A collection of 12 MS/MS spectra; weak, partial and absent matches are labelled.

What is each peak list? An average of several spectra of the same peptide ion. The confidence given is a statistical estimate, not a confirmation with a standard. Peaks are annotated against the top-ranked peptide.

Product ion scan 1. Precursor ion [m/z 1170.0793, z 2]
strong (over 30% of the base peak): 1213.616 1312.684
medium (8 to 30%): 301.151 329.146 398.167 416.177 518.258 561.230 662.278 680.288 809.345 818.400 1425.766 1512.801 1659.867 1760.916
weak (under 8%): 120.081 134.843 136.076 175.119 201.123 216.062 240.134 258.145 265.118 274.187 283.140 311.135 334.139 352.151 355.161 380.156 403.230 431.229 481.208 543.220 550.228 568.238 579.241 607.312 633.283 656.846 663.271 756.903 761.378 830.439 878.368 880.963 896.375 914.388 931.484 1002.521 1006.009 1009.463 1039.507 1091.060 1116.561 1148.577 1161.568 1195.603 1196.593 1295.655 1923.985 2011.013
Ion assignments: [(175.119, "y1"), (274.187, "y2"), (403.230, "y3"), (518.258, "y4"), (633.283, "y5"), (761.378, "y6"), (818.400, "y7"), (931.484, "y8"), (1002.521, "y9"), (1116.561, "y10"), (1213.616, "y11"), (607.312, "y11^2+"), (1312.684, "y12"), (656.846, "y12^2+"), (1425.766, "y13"), (1512.801, "y14"), (756.903, "y14^2+"), (1659.867, "y15"), (830.439, "y15^2+"), (1760.916, "y16"), (880.963, "y16^2+"), (1923.985, "y17"), (2011.013, "y18"), (1006.009, "y18^2+"), (1091.060, "y20^2+"), (216.062, "b2"), (329.146, "b3"), (416.177, "b4"), (579.241, "b5"), (680.288, "b6"), (914.388, "b8"), (1195.603, "y11-H2O"), (1196.593, "y11-NH3"), (1295.655, "y12-NH3"), (311.135, "b3-H2O"), (398.167, "b4-H2O"), (561.230, "b5-H2O"), (662.278, "b6-H2O"), (809.345, "b7-H2O"), (896.375, "b8-H2O"), (1009.463, "b9-H2O"), (301.151, "a3"), (1161.568, "precursor-NH3^2+"), (201.123, "int IS"), (240.134, "int GIS-H2O"), (258.145, "int GIS"), (265.118, "int YT"), (283.140, "int PNA"), (334.139, "int SYT-H2O"), (352.151, "int SYT"), (120.081, "immonium F"), (136.076, "immonium Y"), (663.271, "b6-H2O iso1")]
Interpretation: (carb)-DGISYTFSIVPNALGKDDEVR [very strong, 99%]
Intensity explained: 94%

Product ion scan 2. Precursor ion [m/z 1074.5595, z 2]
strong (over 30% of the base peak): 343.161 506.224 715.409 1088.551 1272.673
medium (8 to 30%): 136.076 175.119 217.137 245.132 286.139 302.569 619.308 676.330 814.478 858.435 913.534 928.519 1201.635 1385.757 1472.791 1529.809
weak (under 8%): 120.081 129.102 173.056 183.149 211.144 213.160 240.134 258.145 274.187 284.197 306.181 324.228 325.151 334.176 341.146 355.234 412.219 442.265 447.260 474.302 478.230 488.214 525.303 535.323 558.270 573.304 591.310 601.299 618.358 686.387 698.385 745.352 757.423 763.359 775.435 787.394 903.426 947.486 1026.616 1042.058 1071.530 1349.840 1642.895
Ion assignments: [(175.119, "y1"), (274.187, "y2"), (474.302, "y4"), (618.358, "y6"), (715.409, "y7"), (814.478, "y8"), (928.519, "y9"), (1088.551, "y10"), (1201.635, "y11"), (1272.673, "y12"), (1385.757, "y13"), (1472.791, "y14"), (1529.809, "y15"), (1642.895, "y16"), (173.056, "b1"), (286.139, "b2"), (343.161, "b3"), (506.224, "b4"), (619.308, "b5"), (676.330, "b6"), (763.359, "b7"), (947.486, "b9"), (698.385, "y7-NH3"), (1071.530, "y10-NH3"), (325.151, "b3-H2O"), (488.214, "b4-H2O"), (745.352, "b7-H2O"), (858.435, "b8-H2O"), (258.145, "a2"), (478.230, "a4"), (591.310, "a5"), (213.160, "int LV"), (334.176, "int LGY"), (447.260, "int LGYL"), (136.076, "immonium Y")]
Interpretation: (carb)-ELGYLGSLAIC(cam)NVPGSSLVR [very strong, 99%]
Intensity explained: 79%

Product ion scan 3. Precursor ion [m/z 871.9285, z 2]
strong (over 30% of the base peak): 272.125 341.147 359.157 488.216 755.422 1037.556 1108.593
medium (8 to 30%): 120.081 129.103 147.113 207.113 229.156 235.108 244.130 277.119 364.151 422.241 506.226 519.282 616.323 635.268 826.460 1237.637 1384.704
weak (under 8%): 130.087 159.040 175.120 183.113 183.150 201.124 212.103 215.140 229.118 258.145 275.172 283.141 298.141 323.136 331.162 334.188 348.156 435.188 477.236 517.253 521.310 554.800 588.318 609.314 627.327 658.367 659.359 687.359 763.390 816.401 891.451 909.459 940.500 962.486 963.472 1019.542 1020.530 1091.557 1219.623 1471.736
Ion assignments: [(147.113, "y1"), (275.172, "y2"), (422.241, "y3"), (521.310, "y4"), (658.367, "y5"), (755.422, "y6"), (826.460, "y7"), (940.500, "y8"), (1037.556, "y9"), (519.282, "y9^2+"), (1108.593, "y10"), (554.800, "y10^2+"), (1237.637, "y11"), (1384.704, "y12"), (1471.736, "y13"), (159.040, "b1"), (272.125, "b2"), (359.157, "b3"), (506.226, "b4"), (635.268, "b5"), (129.103, "y1-H2O"), (130.087, "y1-NH3"), (258.145, "y2-NH3"), (1020.530, "y9-NH3"), (1091.557, "y10-NH3"), (1219.623, "y11-H2O"), (341.147, "b3-H2O"), (488.216, "b4-H2O"), (244.130, "a2"), (331.162, "a3"), (183.113, "int IS-H2O"), (201.124, "int IS"), (207.113, "int SF-CO"), (212.103, "int PN"), (235.108, "int SF"), (277.119, "int FE"), (283.141, "int APN"), (298.141, "int EAP"), (334.188, "int PHV"), (348.156, "int FEA"), (364.151, "int SFE"), (435.188, "int SFEA"), (477.236, "int ISFE"), (517.253, "int PNAPH"), (609.314, "int PHVFQ"), (616.323, "int PNAPHV"), (120.081, "immonium F"), (659.359, "y5 iso1")]
Interpretation: (carb)-DISFEAPNAPHVFQK [very strong, 99%]
Intensity explained: 90%

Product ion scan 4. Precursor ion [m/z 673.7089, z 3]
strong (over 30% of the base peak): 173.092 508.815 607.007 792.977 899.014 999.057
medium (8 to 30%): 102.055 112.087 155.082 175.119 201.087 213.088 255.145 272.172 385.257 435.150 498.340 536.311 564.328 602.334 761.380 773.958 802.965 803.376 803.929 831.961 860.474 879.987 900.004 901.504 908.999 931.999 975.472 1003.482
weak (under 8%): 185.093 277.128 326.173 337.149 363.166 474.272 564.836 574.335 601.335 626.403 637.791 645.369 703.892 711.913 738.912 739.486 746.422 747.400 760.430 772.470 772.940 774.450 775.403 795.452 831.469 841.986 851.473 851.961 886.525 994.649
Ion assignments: [(175.119, "y1"), (272.172, "y2"), (385.257, "y3"), (498.340, "y4"), (626.403, "y5"), (739.486, "y6"), (994.649, "y9"), (711.913, "y13^2+"), (201.087, "b2"), (255.145, "y2-NH3"), (901.504, "y17-NH3^2+"), (173.092, "a2"), (326.173, "int PDI"), (102.055, "immonium E"), (112.087, "immonium R-NH3")]
Interpretation: AEPDIAALAE(co2)LAALQLLPR [strong, 95%]
Intensity explained: 23%

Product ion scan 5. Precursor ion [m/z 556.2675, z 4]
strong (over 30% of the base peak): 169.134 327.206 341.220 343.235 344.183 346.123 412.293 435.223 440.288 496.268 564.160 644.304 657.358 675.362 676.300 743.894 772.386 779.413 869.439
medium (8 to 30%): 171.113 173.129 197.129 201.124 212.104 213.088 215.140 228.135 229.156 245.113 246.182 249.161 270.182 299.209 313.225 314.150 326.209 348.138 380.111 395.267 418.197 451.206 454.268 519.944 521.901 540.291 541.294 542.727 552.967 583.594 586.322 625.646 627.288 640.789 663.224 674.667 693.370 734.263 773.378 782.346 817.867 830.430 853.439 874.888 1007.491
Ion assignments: [(246.182, "y2"), (343.235, "y3"), (586.322, "y5"), (657.358, "y6"), (772.386, "y7"), (869.439, "y8"), (435.223, "y8^2+"), (675.362, "y13^2+"), (743.894, "y14^2+"), (496.268, "y14^3+"), (779.413, "y15^2+"), (519.944, "y15^3+"), (552.967, "y16^3+"), (625.646, "y18^3+"), (674.667, "y19^3+"), (348.138, "b3"), (229.156, "y2-NH3"), (326.209, "y3-NH3"), (454.268, "y4-H2O"), (773.378, "y7 iso1")]
Interpretation: CPFCDVAHGRPVAPDANEPVK [very strong, 99%]
Intensity explained: 32%

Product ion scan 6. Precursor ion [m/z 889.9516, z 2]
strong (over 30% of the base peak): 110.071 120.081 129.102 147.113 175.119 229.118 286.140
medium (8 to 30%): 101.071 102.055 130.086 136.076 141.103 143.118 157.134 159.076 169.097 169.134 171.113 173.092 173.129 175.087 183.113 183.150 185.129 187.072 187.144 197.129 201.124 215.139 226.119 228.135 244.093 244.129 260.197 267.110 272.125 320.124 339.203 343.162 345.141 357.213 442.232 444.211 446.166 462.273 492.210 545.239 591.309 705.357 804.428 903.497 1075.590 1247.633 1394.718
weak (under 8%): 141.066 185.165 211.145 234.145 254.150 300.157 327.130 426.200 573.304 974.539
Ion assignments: [(147.113, "y1"), (260.197, "y2"), (462.273, "y3"), (591.309, "y4"), (705.357, "y5"), (804.428, "y6"), (903.497, "y7"), (974.539, "y8"), (1075.590, "y9"), (1247.633, "y11"), (1394.718, "y12"), (229.118, "b2"), (286.140, "b3"), (129.102, "y1-H2O"), (130.086, "y1-NH3"), (573.304, "y4-H2O"), (201.124, "a2"), (272.125, "int DGV"), (320.124, "int FGD"), (343.162, "int VNE"), (345.141, "int GDTA"), (442.232, "int VVNE"), (446.166, "int NEW(ox)"), (545.239, "int VNEW(ox)"), (102.055, "immonium E"), (120.081, "immonium F")]
Interpretation: IDGVFGDTAVVNEW(ox)LK [very strong, 99%]
Intensity explained: 53%

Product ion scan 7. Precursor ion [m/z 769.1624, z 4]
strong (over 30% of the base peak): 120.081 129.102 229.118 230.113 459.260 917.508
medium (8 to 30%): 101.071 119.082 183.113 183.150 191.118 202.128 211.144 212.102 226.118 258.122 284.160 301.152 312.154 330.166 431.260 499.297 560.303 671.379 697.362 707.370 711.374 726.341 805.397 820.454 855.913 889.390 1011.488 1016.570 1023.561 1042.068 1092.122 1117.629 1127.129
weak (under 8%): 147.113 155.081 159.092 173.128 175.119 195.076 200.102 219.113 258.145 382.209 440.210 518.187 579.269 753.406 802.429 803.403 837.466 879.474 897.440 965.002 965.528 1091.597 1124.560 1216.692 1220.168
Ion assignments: [(147.113, "y1"), (431.260, "y4"), (560.303, "y5"), (707.370, "y6"), (820.454, "y7"), (917.508, "y8"), (459.260, "y8^2+"), (1016.570, "y9"), (1117.629, "y10"), (1216.692, "y11"), (229.118, "b2"), (330.166, "b3"), (129.102, "y1-H2O"), (258.145, "y2-NH3"), (312.154, "b3-H2O"), (440.210, "b4-H2O"), (183.150, "int PL-CO"), (211.144, "int PL"), (212.102, "int TQ-H2O"), (230.113, "int TQ"), (258.122, "int WA"), (101.071, "immonium Q"), (120.081, "immonium F"), (159.092, "immonium W")]
Interpretation: DLTQA(me3)WAVAM(ox)ALGVEDKVTVPLFEGVQK [moderate, 70%]; alternatively DLTQA(me3)W(ox)AVAMALGVEDKVTVPLFEGVQK [very weak, 20%]
The fragments leave the site open.

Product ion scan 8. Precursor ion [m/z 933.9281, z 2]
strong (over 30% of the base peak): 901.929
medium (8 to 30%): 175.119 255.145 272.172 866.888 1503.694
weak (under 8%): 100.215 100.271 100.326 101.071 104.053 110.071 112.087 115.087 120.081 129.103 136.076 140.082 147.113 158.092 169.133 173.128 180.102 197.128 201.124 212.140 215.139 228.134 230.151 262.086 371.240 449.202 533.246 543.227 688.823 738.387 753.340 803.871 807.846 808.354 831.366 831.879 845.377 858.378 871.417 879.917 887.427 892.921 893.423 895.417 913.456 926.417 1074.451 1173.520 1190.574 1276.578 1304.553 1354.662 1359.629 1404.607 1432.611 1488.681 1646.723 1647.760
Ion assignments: [(175.119, "y1"), (272.172, "y2"), (371.240, "y3"), (1354.662, "y11"), (753.340, "y12^2+"), (803.871, "y13^2+"), (158.092, "y1-NH3"), (255.145, "y2-NH3"), (913.456, "y8-NH3"), (1190.574, "y10-NH3"), (197.128, "b2-CH4SO"), (449.202, "b4-CH4SO"), (1074.451, "b9-CH4SO"), (1173.520, "b10-CH4SO"), (1304.553, "b11-CH4SO"), (1432.611, "b12-CH4SO"), (901.929, "precursor-CH4SO^2+"), (101.071, "immonium Q"), (104.053, "immonium M"), (112.087, "immonium R-NH3"), (120.081, "immonium F"), (136.076, "immonium Y")]
Interpretation: LM(ox)TEFNYNSVMQVPR with a sodium ion in place of a proton (+21.982 Da); the site is not settled [strong, 90%]

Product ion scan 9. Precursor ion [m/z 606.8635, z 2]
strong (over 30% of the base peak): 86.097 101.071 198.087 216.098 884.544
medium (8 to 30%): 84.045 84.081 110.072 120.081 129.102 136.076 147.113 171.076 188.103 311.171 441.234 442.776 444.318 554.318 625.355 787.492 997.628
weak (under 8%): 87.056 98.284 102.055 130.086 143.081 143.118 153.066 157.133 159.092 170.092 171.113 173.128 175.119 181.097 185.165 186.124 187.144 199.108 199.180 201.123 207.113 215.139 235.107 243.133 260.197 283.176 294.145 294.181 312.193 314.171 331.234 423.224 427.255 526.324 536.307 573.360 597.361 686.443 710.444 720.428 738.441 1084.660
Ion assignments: [(147.113, "y1"), (260.197, "y2"), (331.234, "y3"), (444.318, "y4"), (573.360, "y5"), (686.443, "y6"), (787.492, "y7"), (884.544, "y8"), (442.776, "y8^2+"), (997.628, "y9"), (1084.660, "y10"), (216.098, "b2"), (129.102, "y1-H2O"), (130.086, "y1-NH3"), (198.087, "b2-H2O"), (311.171, "b3-H2O"), (101.071, "a1"), (188.103, "a2"), (171.113, "int PT-CO"), (173.128, "int SL-CO"), (181.097, "int PT-H2O"), (187.144, "int TI-CO"), (199.108, "int PT"), (201.123, "int SL"), (215.139, "int TI"), (243.133, "int IE"), (294.181, "int LPT-H2O"), (312.193, "int LPT"), (314.171, "int ELA"), (427.255, "int IELA"), (441.234, "int PTIE"), (554.318, "int PTIEL"), (625.355, "int PTIELA"), (84.045, "immonium E-H2O"), (84.081, "immonium K-NH3"), (86.097, "immonium L/I"), (102.055, "immonium E")]
Interpretation: (cam)-ASLPTIELALK [very strong, 99%]
Intensity explained: 79%

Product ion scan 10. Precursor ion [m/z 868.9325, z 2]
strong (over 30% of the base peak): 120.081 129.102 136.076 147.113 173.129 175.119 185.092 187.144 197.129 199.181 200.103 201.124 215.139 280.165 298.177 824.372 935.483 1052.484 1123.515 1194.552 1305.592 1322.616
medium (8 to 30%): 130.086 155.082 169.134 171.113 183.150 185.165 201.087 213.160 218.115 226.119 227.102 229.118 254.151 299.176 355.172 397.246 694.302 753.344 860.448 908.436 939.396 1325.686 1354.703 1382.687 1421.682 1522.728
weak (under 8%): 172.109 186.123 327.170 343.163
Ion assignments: [(824.372, "y7"), (939.396, "y8"), (1052.484, "y9"), (1123.515, "y10"), (1194.552, "y11"), (1322.616, "y12"), (1421.682, "y13"), (1522.728, "y14"), (215.139, "b2"), (1305.592, "y12-NH3"), (197.129, "b2-H2O"), (298.177, "b3-H2O"), (397.246, "b4-H2O"), (187.144, "a2"), (172.109, "int QA-CO"), (173.129, "int TV-CO"), (200.103, "int QA"), (201.124, "int TV"), (229.118, "int ID"), (299.176, "int VQA"), (136.076, "immonium Y")]
Interpretation: ITTVQAAIDYINGHQA, carrying a sodium ion in place of a proton (+21.982 Da) at an undetermined site [very strong, 99%]

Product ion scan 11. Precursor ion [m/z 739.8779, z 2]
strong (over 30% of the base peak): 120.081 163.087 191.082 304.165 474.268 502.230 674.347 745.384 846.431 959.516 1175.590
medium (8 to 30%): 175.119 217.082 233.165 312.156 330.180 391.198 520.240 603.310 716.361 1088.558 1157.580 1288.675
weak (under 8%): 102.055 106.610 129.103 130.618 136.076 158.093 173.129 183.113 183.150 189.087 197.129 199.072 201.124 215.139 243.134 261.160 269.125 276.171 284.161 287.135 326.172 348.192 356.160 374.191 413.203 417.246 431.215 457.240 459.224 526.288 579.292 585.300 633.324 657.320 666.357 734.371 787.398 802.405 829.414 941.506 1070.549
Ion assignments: [(175.119, "y1"), (417.246, "y3"), (474.268, "y4"), (603.310, "y5"), (674.347, "y6"), (745.384, "y7"), (846.431, "y8"), (959.516, "y9"), (1088.558, "y10"), (1288.675, "y12"), (191.082, "b1"), (304.165, "b2"), (391.198, "b3"), (520.240, "b4"), (633.324, "b5"), (734.371, "b6"), (1175.590, "b11"), (158.093, "y1-NH3"), (287.135, "y2-NH3"), (457.240, "y4-NH3"), (585.300, "y5-H2O"), (657.320, "y6-NH3"), (941.506, "y9-H2O"), (1070.549, "y10-H2O"), (579.292, "y11-H2O^2+"), (502.230, "b4-H2O"), (716.361, "b6-H2O"), (787.398, "b7-H2O"), (1157.580, "b11-H2O"), (163.087, "a1"), (276.171, "a2"), (173.129, "int LS-CO"), (183.113, "int LS-H2O"), (189.087, "int SE-CO"), (197.129, "int LT-H2O"), (199.072, "int SE-H2O"), (201.124, "int LS"), (215.139, "int LT"), (217.082, "int SE"), (243.134, "int EL"), (431.215, "int SELT"), (102.055, "immonium E"), (120.081, "immonium F")]
Interpretation: (carb)-FLSELTAAEGLER [very strong, 99%]
Intensity explained: 90%

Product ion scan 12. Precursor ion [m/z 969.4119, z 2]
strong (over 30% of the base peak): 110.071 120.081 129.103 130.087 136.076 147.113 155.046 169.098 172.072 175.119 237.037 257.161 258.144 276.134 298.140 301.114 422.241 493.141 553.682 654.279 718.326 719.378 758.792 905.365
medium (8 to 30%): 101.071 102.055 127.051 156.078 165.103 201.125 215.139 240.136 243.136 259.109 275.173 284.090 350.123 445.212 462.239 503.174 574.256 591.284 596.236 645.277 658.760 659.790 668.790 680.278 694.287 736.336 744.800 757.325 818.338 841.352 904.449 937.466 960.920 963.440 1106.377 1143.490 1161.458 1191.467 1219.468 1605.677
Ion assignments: [(147.113, "y1"), (275.173, "y2"), (422.241, "y3"), (719.378, "y6"), (668.790, "y11^2+"), (718.326, "y12^2+"), (172.072, "b2"), (301.114, "b3"), (503.174, "b5"), (1106.377, "b10"), (1219.468, "b11"), (129.103, "y1-H2O"), (130.087, "y1-NH3"), (257.161, "y2-H2O"), (258.144, "y2-NH3"), (659.790, "y11-H2O^2+"), (155.046, "b2-NH3"), (284.090, "b3-NH3"), (1191.467, "a11"), (960.920, "precursor-NH3^2+"), (298.140, "int PAE"), (445.212, "int PAEF"), (101.071, "immonium Q"), (102.055, "immonium E"), (120.081, "immonium F"), (136.076, "immonium Y")]
Interpretation: GNESDVYSSEIPAEFQK with a potassium ion in place of a proton (+37.956 Da) (unlocalised) [very strong, 99%]

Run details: Sampled organism(s): Escherichia coli. Peptides were fragmented with HCD.